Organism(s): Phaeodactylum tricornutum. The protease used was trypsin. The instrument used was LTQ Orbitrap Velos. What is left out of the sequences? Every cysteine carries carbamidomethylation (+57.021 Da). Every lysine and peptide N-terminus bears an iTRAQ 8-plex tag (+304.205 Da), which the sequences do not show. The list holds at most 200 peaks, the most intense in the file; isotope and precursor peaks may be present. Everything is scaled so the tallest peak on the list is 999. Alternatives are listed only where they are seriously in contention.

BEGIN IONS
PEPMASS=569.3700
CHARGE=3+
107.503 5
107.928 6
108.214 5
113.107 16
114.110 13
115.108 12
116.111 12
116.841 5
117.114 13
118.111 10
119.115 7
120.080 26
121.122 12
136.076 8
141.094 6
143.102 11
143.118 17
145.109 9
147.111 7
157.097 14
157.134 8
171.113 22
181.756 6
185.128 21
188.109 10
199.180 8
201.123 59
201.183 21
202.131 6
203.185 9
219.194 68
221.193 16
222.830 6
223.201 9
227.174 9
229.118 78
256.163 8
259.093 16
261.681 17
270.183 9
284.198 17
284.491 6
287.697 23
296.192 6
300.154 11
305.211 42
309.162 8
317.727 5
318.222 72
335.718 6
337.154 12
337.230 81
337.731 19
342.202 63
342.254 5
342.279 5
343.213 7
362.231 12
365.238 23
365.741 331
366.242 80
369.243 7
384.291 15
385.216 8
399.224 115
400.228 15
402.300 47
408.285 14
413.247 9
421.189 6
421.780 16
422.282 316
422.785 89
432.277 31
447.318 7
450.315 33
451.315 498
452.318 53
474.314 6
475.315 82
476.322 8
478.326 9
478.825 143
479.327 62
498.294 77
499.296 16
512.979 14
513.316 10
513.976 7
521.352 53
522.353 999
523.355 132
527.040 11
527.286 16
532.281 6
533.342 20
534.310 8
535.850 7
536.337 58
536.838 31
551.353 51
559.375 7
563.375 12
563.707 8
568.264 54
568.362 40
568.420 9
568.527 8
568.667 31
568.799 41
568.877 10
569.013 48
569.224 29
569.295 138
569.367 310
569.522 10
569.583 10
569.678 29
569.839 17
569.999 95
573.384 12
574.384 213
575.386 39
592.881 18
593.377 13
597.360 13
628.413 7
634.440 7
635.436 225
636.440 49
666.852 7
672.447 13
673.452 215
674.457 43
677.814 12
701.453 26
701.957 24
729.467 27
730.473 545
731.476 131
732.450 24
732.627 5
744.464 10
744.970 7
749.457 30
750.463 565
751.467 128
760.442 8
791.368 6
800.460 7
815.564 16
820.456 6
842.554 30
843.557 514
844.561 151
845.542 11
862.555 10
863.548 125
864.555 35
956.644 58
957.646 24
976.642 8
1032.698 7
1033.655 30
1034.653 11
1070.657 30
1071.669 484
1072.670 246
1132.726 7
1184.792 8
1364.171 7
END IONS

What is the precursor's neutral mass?
Result 1705.088 Da; calc: (m/z − 1.00728) × 3.

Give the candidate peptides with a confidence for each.
GIVVGLLDIAK [near certain]

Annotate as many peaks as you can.
y(1) 451.315 | y(2) 522.353 | y(2)++ 261.681 | y(3) 635.436 | y(3)++ 318.222 | y(4) 750.463 | y(5) 863.548 | y(5)++ 432.277 | y(7) 1033.655 | y(8) 1132.726 | b(1) 362.231 | b(2) 475.315 | b(3) 574.384 | b(4) 673.452 | b(5) 730.473 | b(6) 843.557 | b(7) 956.644 | b(8) 1071.669 | y(4)-H2O 732.450 | y(5)-H2O 845.542 | a(2) 447.318 | a(6) 815.564 | parent+++ 569.367 | internal GL-CO 143.118 | internal VG 157.097 | internal IA-CO 157.134 | internal GL 171.113 | internal IA 185.128 | internal LL-CO 199.180 | internal LD-CO 201.123 | internal LL 227.174 | internal LD 229.118 | internal VVG 256.163 | internal GLL 284.198 | internal DIA 300.154 | internal LLD 342.202 | internal GLLD 399.224 | tag ion 305.211 | tag reporter 113.107 | tag reporter 114.110 | tag reporter 115.108 | tag reporter 116.111 | tag reporter 117.114 | tag reporter 118.111 | tag reporter 119.115 | tag reporter 121.122 | internal GLLD isotope 400.228 | y(1) isotope 452.318 | b(2) isotope 476.322 | y(2) isotope 523.355 | b(3) isotope 575.386 | y(3) isotope 636.440 | b(4) isotope 674.457 | b(5) isotope 731.476 | y(4) isotope 751.467 | b(6) isotope 844.561 | y(5) isotope 864.555 | b(7) isotope 957.646 | y(7) isotope 1034.653 | b(8) isotope 1072.670

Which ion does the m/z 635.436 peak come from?
Ion: y(3). m/z: 635.436. Corresponds to the last 3 residues (IAK), charge 1+.

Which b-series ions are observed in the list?
b1, b2, b3, b4, b5, b6, b7 and b8.

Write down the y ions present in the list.
y1, y2, y3, y4, y5, y7 and y8.

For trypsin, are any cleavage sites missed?
It has none.